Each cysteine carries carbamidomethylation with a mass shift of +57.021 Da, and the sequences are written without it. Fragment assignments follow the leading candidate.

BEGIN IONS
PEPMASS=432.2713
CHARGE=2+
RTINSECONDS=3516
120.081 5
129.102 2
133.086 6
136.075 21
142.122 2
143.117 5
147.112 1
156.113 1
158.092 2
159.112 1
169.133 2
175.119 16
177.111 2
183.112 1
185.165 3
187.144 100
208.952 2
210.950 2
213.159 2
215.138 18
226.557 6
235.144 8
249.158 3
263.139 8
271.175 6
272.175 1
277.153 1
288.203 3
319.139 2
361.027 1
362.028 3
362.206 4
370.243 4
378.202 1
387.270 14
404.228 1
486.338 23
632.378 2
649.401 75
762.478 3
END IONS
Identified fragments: imm Y = 136.075 | y1-NH3 = 158.092 | y1 = 175.119 | internal-VL-CO = 185.165 | a2 = 187.144 | internal-VL = 213.159 | b2 = 215.138 | internal-YV-CO = 235.144 | internal-LY-CO = 249.158 | internal-YV = 263.139 | y2-NH3 = 271.175 | internal-LY = 277.153 | y2 = 288.203 | internal-YVV = 362.206 | y3-NH3 = 370.243 | b3 = 378.202 | y3 = 387.270 | y4 = 486.338 | y5-NH3 = 632.378 | y5 = 649.401 | y6 = 762.478
Candidate: TLYVVLR [near certain]
PTMs: none; Formula: C41H70N10O10; Precursor mass error: +0.5 ppm; Matched intensity: 87%; Protein: Small ribosomal subunit protein uS10 (rpsJ, A0ABX5QRJ5); Protein's organism: Fervidobacterium changbaicum

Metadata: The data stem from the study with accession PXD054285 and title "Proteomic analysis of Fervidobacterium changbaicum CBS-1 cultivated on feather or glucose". Taxon: Fervidobacterium changbaicum. The sample: strain: CBS-1; genome: CP026721. The protease here was trypsin. Measurements were performed with Orbitrap Exploris 480 as the instrument.